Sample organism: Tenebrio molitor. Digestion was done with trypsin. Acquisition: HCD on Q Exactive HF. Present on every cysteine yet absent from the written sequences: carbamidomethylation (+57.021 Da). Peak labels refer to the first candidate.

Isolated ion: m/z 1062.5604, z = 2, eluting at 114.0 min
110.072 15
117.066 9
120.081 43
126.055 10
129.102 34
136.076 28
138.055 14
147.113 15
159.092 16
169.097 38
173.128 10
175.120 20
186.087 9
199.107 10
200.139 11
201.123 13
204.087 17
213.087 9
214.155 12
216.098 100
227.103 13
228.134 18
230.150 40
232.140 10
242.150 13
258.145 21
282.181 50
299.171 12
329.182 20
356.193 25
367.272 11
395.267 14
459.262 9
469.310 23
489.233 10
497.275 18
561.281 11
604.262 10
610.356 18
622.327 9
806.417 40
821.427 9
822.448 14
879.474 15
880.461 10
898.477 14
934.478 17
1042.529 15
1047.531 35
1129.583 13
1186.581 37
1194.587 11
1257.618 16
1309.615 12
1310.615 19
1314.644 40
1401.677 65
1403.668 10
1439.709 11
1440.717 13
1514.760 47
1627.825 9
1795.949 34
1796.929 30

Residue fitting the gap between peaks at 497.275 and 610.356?
For a gap of 113.081, the match is leucine or isoleucine (L/I), with residue mass 113.084.

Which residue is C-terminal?
R, arginine.

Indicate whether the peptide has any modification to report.
No modification to report.

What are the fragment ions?
| m/z | ion |
|---|---|
| 136.076 | imm Y |
| 169.097 | int(PA) |
| 173.128 | int(LS-28) |
| 175.120 | y1 |
| 186.087 | int(GAG) |
| 200.139 | int(NL-28) |
| 201.123 | int(LS) |
| 214.155 | int(QI-28) |
| 216.098 | b2 |
| 228.134 | int(NL) |
| 232.140 | y2 |
| 242.150 | int(QI) |
| 258.145 | int(LSG) |
| 282.181 | int(IPA) |
| 329.182 | b3 |
| 395.267 | int(IPAI) |
| 459.262 | y4 |
| 497.275 | b5 |
| 610.356 | b6 |
| 622.327 | y5 |
| 822.448 | y7 |
| 879.474 | y8 |
| 898.477 | y18^2 |
| 1042.529 | y9 |
| 1129.583 | y10 |
| 1186.581 | y11 |
| 1257.618 | y12 |
| 1314.644 | y13 |
| 1401.677 | y14 |
| 1514.760 | y15 |
| 1627.825 | y16 |
| 1795.949 | y18 |

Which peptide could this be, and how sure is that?
- SQIPAILSGAGSYGSLYNLGR	confident, 99%

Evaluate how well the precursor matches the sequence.
The theoretical m/z is 1062.5578, which gives an error of +2.4 ppm.